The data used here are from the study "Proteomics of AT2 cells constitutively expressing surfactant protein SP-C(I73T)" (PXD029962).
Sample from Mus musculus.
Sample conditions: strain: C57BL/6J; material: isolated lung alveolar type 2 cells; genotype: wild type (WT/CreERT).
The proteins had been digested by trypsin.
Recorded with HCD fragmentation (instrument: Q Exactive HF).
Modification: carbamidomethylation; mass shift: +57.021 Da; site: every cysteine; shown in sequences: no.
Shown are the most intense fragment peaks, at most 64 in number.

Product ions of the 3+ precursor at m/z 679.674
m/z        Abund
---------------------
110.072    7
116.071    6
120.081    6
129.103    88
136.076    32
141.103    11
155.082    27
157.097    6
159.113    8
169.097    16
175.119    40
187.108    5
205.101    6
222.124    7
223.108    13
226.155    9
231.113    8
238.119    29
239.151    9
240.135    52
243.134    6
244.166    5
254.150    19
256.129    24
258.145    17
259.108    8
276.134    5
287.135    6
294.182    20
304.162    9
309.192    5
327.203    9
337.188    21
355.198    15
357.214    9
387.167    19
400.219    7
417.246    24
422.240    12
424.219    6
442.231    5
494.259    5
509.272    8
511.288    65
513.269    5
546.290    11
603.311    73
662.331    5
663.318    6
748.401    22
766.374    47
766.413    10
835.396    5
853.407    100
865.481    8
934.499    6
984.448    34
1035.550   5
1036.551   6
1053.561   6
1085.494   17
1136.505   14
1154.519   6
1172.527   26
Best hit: KEPGVPASVSTMSYGELER
Match probability: 0.99
Molecular formula: C87H141N23O31S; Theoretical neutral mass: 2035.9885 Da; Protein match: Myosin-14 (Myh14, Q6URW6); Position in protein: 222-240; Protein's organism: Mus musculus; Observed mass: 2036.000 Da; Order not fixed by the main ion series: K1-E2, G4-V5, P6-S8
Marked peaks:
175.119 y1+
304.162 y2+
417.246 y3+
546.290 y4+
603.311 y5+
766.374 y6+
853.407 y7+
984.448 y8+
1085.494 y9+
1172.527 y10+
258.145 b2+
355.198 b3+
511.288 b5+
766.413 b8+
865.481 b9+
1053.561 b11+
287.135 y2-NH3+
400.219 y3-NH3+
835.396 y7-H2O+
1154.519 y10-H2O+
240.135 b2-H2O+
337.188 b3-H2O+
169.097 b3-H2O++
494.259 b5-NH3+
748.401 b8-H2O+
934.499 b10-H2O+
1035.550 b11-H2O+
327.203 a3+
129.103 GV-CO internal
155.082 PG internal
157.097 GV internal
159.113 SV-CO internal
187.108 SV internal
238.119 PAS-H2O internal
243.134 EL internal
254.150 PGV internal
256.129 PAS internal
422.240 PGVPA internal
442.231 PASVS internal
509.272 PGVPAS internal
136.076 Y immonium
1036.551 b11-H2O+ isotope